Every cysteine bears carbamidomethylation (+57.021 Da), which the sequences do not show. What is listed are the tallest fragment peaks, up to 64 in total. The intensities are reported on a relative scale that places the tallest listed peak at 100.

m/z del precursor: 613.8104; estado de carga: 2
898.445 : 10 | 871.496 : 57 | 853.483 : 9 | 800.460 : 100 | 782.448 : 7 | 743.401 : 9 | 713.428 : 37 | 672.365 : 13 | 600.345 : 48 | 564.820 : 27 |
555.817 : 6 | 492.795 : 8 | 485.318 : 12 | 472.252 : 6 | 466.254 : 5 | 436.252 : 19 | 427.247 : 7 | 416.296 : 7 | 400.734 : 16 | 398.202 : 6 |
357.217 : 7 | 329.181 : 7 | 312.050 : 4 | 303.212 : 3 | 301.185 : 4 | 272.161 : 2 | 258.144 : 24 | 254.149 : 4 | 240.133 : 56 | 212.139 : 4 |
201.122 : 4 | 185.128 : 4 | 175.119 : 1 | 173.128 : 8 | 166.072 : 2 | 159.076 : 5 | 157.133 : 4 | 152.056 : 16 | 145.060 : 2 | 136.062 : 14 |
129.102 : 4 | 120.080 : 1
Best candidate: SLQT[Phospho]ALEKTR
Reliability: 0.35
Alternatives: SLQTALEKT[Phospho]R 0.10; something else 0.55
The peaks do not settle the modification site.
Neutral mass: 1225.606 Da
Assignments for the leading candidate: y1 175.119, y7 898.445, b2 201.122, b3 329.181, y7-H3PO4 800.460, y7-H3PO4 2+ 400.734, b8-H3PO4 853.483, b8-H3PO4 2+ 427.247, a2 173.128, a3 301.185, precursor-H3PO4 2+ 564.820

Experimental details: The analysed material came from Homo sapiens. Enzyme used for proteolysis: trypsin. The instrument in this experiment was Q Exactive Plus.